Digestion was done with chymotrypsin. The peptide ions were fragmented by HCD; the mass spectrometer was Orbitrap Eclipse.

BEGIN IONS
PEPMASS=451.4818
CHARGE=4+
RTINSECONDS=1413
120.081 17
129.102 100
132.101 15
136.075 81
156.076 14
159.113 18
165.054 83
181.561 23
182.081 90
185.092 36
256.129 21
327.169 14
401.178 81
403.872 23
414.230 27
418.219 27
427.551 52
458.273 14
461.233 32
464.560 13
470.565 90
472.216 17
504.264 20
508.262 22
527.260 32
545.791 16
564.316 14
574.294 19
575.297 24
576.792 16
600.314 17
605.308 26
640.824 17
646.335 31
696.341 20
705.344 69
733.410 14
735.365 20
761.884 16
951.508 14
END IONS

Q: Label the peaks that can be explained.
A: 182.081 -> y1 +Y | 401.178 -> b3 +REN[Deamidated] | 472.216 -> b4 +A | 600.314 -> b5 +K | 508.262 -> b9(2+) | 576.792 -> b10(2+) +H | 605.308 -> b11(2+) +G | 403.872 -> b11(3+) | 640.824 -> b12(2+) +A | 427.551 -> b12(3+) | 705.344 -> b13(2+) +E | 470.565 -> b13(3+) | 761.884 -> b14(2+) +I | 327.169 -> b6-H2O(2+) | 696.341 -> b13-H2O(2+) | 136.075 -> Y immonium

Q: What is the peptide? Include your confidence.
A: REN[Deamidated]AKAKTDHGAEIVY [0.98]

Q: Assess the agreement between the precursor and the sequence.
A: Theory gives m/z 451.4812; the error is then +1.2 ppm.